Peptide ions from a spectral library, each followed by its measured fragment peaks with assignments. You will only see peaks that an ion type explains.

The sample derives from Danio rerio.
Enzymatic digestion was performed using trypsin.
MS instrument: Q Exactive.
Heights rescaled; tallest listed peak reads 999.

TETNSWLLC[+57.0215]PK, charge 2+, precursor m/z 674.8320
peak 1118.569 163 = y9+
peak 1017.518 132 = y8+
peak 903.475 155 = y7+
peak 816.445 170 = y6+
peak 630.363 243 = y5+
peak 517.280 283 = y4+
peak 404.196 538 = y3+
peak 388.160 61 = internal NSW
peak 387.208 113 = internal LLC[+57.0215]
peak 386.186 56 = y3-H2O+
peak 332.144 66 = b3+
peak 314.134 57 = b3-H2O+
peak 303.128 69 = internal TNS
peak 244.165 658 = y2+
peak 231.097 745 = b2+
peak 226.154 113 = y2-H2O+
peak 213.087 148 = b2-H2O+
peak 203.102 999 = a2+
peak 159.092 186 = imm(W)
peak 147.113 243 = y1+
peak 133.043 129 = imm(C(cam))
peak 130.086 108 = y1-NH3+
peak 129.102 652 = y1-H2O+
peak 102.055 187 = imm(E)
Estimated confidence: 0.99

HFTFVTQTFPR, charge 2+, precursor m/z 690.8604
peak 1243.646 185 = y10+
peak 1096.575 349 = y9+
peak 1078.571 65 = y9-H2O+
peak 995.527 125 = y8+
peak 848.462 68 = y7+
peak 749.396 101 = y6+
peak 285.134 523 = b2+
peak 272.169 52 = y2+
peak 257.139 472 = a2+
peak 255.145 72 = y2-NH3+
peak 175.119 144 = y1+
peak 120.081 923 = imm(F)
peak 110.072 999 = imm(H)
peak 101.071 108 = imm(Q)
Estimated confidence: 0.90

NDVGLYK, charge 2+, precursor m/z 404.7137
peak 694.376 14 = y6+
peak 579.351 68 = y5+
peak 480.281 437 = y4+
peak 423.258 43 = y3+
peak 329.145 35 = b3+
peak 310.175 448 = y2+
peak 292.166 74 = y2-H2O+
peak 272.122 65 = internal DVG
peak 270.181 56 = internal VGL
peak 230.077 195 = b2+
peak 215.103 13 = internal DV
peak 213.050 49 = b2-NH3+
peak 212.065 13 = b2-H2O+
peak 202.082 161 = a2+
peak 187.107 46 = internal DV-CO
peak 171.113 46 = internal GL
peak 157.096 14 = internal VG
peak 147.113 361 = y1+
peak 143.118 65 = internal GL-CO
peak 136.076 386 = imm(Y)
peak 130.086 174 = y1-NH3+
peak 129.102 345 = y1-H2O+
peak 101.108 15 = imm(K)
peak 88.040 280 = imm(D)
peak 87.056 396 = a1+
peak 86.097 630 = imm(L/I)
peak 84.081 260 = imm(K-NH3)
peak 72.081 999 = imm(V)
Estimated confidence: 0.99

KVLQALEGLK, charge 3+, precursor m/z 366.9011
peak 559.346 14 = y5+
peak 540.351 16 = b5+
peak 523.324 15 = b5-NH3+
peak 468.280 33 = b9-NH3++
peak 452.283 11 = b4-NH3+
peak 446.260 40 = y4+
peak 428.249 37 = y4-H2O+
peak 341.254 16 = b3+
peak 317.217 49 = y3+
peak 313.186 12 = internal LQA
peak 300.153 12 = internal LEG
peak 260.196 34 = y2+
peak 226.154 122 = b4-H2O++
peak 159.112 19 = y3++
peak 147.113 107 = y1+
peak 130.086 60 = y1-NH3+
peak 129.102 125 = y1-H2O+
peak 102.055 32 = imm(E)
peak 101.071 56 = imm(Q)
peak 86.097 999 = imm(L/I)
peak 84.081 127 = imm(K-NH3)
peak 84.045 120 = imm(E-H2O)
Estimated confidence: 0.99